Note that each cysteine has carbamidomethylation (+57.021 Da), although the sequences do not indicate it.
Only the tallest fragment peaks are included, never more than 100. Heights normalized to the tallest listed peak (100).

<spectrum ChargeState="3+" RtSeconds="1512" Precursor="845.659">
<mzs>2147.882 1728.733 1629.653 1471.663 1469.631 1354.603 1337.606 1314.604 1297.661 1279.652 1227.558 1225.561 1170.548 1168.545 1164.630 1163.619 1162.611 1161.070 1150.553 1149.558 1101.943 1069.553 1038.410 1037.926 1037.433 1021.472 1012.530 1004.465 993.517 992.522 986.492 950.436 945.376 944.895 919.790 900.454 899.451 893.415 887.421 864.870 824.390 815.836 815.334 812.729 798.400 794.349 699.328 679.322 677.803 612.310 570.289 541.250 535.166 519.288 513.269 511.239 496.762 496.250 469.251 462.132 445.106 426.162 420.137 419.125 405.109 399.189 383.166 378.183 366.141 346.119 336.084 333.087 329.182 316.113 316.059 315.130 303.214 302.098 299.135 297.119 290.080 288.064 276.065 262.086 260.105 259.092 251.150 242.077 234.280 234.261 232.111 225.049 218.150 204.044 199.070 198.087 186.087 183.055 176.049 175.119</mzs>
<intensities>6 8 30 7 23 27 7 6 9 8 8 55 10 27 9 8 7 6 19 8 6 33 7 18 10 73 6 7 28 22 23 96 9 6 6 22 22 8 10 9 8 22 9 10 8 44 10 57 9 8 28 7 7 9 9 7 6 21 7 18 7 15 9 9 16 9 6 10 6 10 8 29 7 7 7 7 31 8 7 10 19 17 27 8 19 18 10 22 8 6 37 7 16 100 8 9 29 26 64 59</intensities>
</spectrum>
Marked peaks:
* 175.12 = y1
* 176.05 = a1
* 186.09 = int. GQ
* 204.04 = b1
* 232.11 = int. CV-CO
* 259.09 = int. EE
* 260.11 = int. CV
* 276.07 = int. CD
* 297.12 = int. EGQ-H2O
* 302.10 = int. DEG
* 303.21 = y2
* 315.13 = int. EGQ
* 316.11 = int. EEG
* 333.09 = b2
* 346.12 = int. GQC
* 405.11 = int. CDE
* 420.14 = int. CVC
* 462.13 = b3
* 511.24 = y9^2
* 519.29 = y4
* 535.17 = int. CVCD
* 677.80 = y12^2
* 679.32 = y5
* 794.35 = y6
* 815.33 = y14^2
* 864.87 = y15^2
* 893.42 = y7
* 944.90 = y16^2
* 950.44 = y8
* 1021.47 = y9
* 1037.43 = y18^2
* 1037.93 = y18^2 isotope
* 1101.94 = y19^2
* 1168.55 = y10
* 1225.56 = y11
* 1354.60 = y12
* 1469.63 = y13
* 1629.65 = y14
* 1728.73 = y15
Peptide: (carb)-CEEGQCVCDEGFAGVDCSEKR
Confidence: very high
Mods: carbamylation on the N-terminus | Calculated monoisotopic mass: 2533.9567 Da | Explained intensity: 59% | Bond coverage: 18 of 20

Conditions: The biological material was derived from Homo sapiens. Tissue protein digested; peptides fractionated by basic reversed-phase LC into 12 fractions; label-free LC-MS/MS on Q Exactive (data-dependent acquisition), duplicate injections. Experimental condition: material: lung tissue; clinical group: lung squamous cell carcinoma tumor; method: label-free LC-MS/MS, Q Exactive, basic reversed-phase fractionation; fraction: bRPLC fraction 09. The protease here was trypsin. Tandem mass spectra were obtained by HCD.